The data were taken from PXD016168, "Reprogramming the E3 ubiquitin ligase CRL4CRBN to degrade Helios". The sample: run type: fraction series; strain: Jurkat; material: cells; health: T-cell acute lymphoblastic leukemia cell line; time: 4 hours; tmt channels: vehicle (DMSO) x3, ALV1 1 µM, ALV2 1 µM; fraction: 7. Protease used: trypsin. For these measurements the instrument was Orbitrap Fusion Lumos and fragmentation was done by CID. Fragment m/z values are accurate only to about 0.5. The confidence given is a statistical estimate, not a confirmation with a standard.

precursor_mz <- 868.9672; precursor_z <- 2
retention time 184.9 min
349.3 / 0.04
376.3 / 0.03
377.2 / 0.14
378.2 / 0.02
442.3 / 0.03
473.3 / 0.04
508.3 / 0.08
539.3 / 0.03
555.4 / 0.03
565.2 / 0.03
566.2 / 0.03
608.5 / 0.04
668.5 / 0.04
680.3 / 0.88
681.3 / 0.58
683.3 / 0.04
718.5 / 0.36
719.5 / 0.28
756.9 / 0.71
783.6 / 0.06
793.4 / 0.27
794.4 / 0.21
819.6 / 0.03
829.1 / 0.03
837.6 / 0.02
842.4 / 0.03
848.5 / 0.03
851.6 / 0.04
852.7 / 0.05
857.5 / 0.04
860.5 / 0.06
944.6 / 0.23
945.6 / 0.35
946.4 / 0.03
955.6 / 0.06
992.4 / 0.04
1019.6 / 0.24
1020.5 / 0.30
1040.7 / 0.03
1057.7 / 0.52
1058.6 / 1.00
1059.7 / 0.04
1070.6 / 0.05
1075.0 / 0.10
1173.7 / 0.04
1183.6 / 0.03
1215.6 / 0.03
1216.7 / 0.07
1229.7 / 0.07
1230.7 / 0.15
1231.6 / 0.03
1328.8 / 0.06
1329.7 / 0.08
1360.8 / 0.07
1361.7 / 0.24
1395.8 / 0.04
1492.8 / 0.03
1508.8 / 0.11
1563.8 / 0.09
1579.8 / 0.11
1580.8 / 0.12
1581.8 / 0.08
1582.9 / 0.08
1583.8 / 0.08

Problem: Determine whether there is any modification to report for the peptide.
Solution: Yes, a TMT 6/10/11-plex tag on the N-terminus.

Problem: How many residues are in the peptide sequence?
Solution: The peptide has 13 residues.

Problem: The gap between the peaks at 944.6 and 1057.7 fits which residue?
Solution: The gap comes to 113.1. The residue that fits is leucine or isoleucine (L/I), residue mass 113.1.

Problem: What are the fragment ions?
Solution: 349.3 a1+, 377.2 b1+, 378.2 b1+ iso1, 508.3 b2+, 680.3 b4+, 718.5 y6+, 793.4 b5+, 944.6 y8+, 1019.6 b7+, 1040.7 y9-NH3+, 1057.7 y9+, 1215.6 b9+, 1229.7 y11+, 1328.8 b10+, 1360.8 y12+

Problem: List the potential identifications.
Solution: [TMT6plex]-FMGDLPEPVLYAR - very strong, 99%

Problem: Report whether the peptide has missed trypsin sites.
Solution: There are none.